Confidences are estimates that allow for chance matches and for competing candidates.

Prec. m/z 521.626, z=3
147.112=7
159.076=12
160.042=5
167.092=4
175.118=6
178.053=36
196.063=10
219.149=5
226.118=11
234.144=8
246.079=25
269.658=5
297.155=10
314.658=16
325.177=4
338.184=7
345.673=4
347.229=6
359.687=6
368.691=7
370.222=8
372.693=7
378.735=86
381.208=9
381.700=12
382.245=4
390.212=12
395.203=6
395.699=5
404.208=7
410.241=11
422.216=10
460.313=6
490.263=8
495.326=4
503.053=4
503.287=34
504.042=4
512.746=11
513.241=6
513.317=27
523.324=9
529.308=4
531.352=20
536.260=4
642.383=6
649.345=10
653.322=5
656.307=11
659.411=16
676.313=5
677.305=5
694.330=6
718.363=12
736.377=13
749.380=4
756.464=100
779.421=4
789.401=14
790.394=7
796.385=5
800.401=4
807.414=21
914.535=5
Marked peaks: 756.464 y7; 378.735 y7^2; 807.414 b7; 531.352 y5; 659.411 y6; 789.401 b7-18; 736.377 b6; 159.076 int SA; 718.363 b6-18; 410.241 int PQAL; 226.118 int PQ; 649.345 b5; 297.155 int APQ; 422.216 b3; 523.324 int PQALL; 370.222 y7-17^2; 234.144 y2; 790.394 b7-17; 404.208 b7^2; 147.112 y1; 368.691 b6^2; 359.687 b6-18^2; 642.383 y6-17; 395.203 b7-18^2; 460.313 y4; 347.229 y3; 395.699 b7-17^2; 914.535 y9; 536.260 int NH(cam)VQ; 779.421 a7; 325.177 b5^2
Candidate sequences: {"LNH(cam)VQSAPQALLSK": 0.45, "(cam)-LNHVQSAPQALLSK": 0.30, "something unlisted": 0.25}

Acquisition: The sample was sourced from Arabidopsis thaliana. Enzymatic digestion was performed using trypsin.